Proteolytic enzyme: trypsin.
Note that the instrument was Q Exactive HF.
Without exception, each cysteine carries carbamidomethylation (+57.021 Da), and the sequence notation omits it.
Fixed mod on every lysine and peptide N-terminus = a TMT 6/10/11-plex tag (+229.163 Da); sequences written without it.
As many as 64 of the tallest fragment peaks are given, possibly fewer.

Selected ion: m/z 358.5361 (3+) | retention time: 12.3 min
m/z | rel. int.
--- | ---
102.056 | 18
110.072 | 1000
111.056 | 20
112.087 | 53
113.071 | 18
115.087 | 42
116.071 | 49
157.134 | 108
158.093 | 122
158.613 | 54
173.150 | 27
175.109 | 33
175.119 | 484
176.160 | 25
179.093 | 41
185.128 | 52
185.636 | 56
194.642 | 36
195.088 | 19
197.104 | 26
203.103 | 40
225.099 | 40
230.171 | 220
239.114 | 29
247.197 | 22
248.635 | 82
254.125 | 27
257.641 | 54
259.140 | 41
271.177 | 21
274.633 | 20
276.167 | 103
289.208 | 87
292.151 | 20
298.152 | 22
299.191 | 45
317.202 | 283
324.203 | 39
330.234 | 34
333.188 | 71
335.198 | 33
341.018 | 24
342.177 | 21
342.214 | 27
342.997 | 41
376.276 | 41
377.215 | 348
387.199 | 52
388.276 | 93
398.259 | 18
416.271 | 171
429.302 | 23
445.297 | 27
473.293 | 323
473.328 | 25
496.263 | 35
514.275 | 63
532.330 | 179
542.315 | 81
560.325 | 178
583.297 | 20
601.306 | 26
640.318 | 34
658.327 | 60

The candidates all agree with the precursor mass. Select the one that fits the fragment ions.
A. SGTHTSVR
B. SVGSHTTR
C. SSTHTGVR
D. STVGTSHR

SVGSHTTR (B). Counting the matched b and y ions gives 2 for A, 11 for B, 2 for C and 2 for D.

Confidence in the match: 99%
Peaks accounted for: 110.072 [immonium H]; 112.087 [immonium R-17]; 158.093 [y1-17]; 175.109 [TT-28 internal]; 175.119 [y1]; 197.104 [SH-28 internal]; 203.103 [TT internal]; 225.099 [SH internal]; 230.171 [intact tag]; 239.114 [HT internal]; 248.635 [y4-18^2]; 257.641 [y4^2]; 259.140 [y2-17]; 276.167 [y2]; 289.208 [a1]; 292.151 [y5-18^2]; 317.202 [b1]; 377.215 [y3]; 388.276 [a2]; 398.259 [b2-18]; 416.271 [b2]; 445.297 [a3]; 473.293 [b3]; 496.263 [y4-18]; 514.275 [y4]; 532.330 [a4]; 542.315 [b4-18]; 560.325 [b4]; 583.297 [y5-18]; 601.306 [y5]; 640.318 [y6-18]; 658.327 [y6]